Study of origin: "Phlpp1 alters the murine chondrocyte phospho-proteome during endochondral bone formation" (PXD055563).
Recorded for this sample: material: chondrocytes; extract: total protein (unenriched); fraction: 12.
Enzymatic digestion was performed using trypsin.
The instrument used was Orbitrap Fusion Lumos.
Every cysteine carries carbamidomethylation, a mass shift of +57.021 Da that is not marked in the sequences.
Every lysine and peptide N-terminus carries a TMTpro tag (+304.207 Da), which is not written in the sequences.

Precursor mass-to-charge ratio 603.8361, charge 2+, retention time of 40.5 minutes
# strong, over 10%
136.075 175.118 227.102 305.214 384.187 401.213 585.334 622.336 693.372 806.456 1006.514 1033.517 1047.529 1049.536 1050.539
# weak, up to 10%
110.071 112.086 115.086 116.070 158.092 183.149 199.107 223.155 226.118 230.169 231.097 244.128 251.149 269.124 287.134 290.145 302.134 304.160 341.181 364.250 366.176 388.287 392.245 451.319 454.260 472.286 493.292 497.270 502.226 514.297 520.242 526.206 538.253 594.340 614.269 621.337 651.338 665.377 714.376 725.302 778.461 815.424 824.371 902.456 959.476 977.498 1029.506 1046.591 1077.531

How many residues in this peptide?
A total of 8 residues.

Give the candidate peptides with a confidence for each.
#1 STEALPER (0.99)

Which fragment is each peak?
* 112.086 = imm. R-NH3
* 158.092 = y1-NH3
* 175.118 = y1
* 287.134 = y2-NH3
* 302.134 = internal-TEA
* 304.160 = y2
* 305.214 = cleaved tag
* 364.250 = a1
* 384.187 = y3-NH3
* 392.245 = b1
* 401.213 = y3
* 493.292 = b2
* 497.270 = y4-NH3
* 514.297 = y4
* 585.334 = y5
* 594.340 = a3
* 622.336 = b3
* 665.377 = a4
* 693.372 = b4
* 714.376 = y6
* 778.461 = a5
* 806.456 = b5
* 815.424 = y7

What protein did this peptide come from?
Utrophin (Utrn, E9Q6R7), residues 1258 to 1265.

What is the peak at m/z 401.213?
You are looking at y3 at m/z 401.213, which corresponds to the last 3 residues (PER), charge 1+.

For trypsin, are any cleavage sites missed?
It has none.

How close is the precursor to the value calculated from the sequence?
0.0 ppm, based on a calculated m/z of 603.8361.